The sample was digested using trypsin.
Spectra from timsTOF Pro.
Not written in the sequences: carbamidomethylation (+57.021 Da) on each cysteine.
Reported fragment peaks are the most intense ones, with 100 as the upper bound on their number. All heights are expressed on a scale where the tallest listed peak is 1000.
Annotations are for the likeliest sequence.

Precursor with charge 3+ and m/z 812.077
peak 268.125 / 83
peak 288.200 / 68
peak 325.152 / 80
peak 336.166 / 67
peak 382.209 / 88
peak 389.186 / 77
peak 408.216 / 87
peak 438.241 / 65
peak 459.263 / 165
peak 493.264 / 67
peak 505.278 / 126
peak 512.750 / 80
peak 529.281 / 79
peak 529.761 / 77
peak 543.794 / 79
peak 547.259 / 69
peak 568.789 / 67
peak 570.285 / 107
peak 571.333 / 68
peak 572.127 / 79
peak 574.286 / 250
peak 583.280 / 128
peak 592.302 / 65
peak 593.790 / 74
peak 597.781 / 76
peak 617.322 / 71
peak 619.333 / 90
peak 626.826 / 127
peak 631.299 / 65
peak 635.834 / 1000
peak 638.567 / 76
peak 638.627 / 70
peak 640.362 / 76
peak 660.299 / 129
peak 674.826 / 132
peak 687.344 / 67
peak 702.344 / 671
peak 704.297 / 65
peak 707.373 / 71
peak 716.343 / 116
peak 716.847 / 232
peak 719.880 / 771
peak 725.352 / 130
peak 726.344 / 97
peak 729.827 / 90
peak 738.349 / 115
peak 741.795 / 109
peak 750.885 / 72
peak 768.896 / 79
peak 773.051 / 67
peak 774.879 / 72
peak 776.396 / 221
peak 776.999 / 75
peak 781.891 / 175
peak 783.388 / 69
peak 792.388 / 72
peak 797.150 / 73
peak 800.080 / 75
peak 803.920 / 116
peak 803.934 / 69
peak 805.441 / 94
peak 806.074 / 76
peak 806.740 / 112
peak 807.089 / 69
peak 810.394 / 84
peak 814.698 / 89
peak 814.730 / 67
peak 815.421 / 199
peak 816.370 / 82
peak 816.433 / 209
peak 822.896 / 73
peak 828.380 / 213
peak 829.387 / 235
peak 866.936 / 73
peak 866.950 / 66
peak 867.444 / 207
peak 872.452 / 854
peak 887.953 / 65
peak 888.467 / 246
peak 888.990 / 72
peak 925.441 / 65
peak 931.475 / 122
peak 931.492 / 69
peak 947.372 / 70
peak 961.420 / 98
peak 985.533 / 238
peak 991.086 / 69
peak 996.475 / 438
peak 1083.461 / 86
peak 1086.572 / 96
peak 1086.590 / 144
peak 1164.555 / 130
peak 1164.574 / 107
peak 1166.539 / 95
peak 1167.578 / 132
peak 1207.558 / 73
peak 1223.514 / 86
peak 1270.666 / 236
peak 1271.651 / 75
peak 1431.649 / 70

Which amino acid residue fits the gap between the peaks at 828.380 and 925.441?
The gap equals 97.061 and corresponds to proline (P), which has a residue mass of 97.053.

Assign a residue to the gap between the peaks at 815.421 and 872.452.
That is a gap of 57.031, so it matches glycine (G) (residue mass 57.021).

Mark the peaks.
* 635.834 = y12^2
* 872.452 = y8
* 719.880 = y14^2
* 702.344 = y6
* 996.475 = b10
* 574.286 = y5
* 985.533 = y9
* 1270.666 = y12
* 716.847 = b15-NH3^2
* 828.380 = b8
* 815.421 = y7
* 781.891 = b16^2
* 459.263 = y4
* 1086.590 = y10
* 674.826 = b14^2
* 725.352 = b15^2
* 660.299 = b6
* 626.826 = y12-H2O^2
* 716.343 = b15-H2O^2
* 1164.574 = b12
* 408.216 = y7^2
* 810.394 = b17^2
* 543.794 = y10^2
* 389.186 = b3
* 806.074 = prec-H2O^3
* 547.259 = b11^2
* 803.934 = y16^2
* 931.492 = y19^2
* 288.200 = y2
* 493.264 = y9^2
* 866.950 = b18^2
* 887.953 = y18^2
* 925.441 = b9
* 631.299 = b13^2

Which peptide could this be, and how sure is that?
#1 MKEPSSPAPAPAPSTLGLQDGNLR: 99%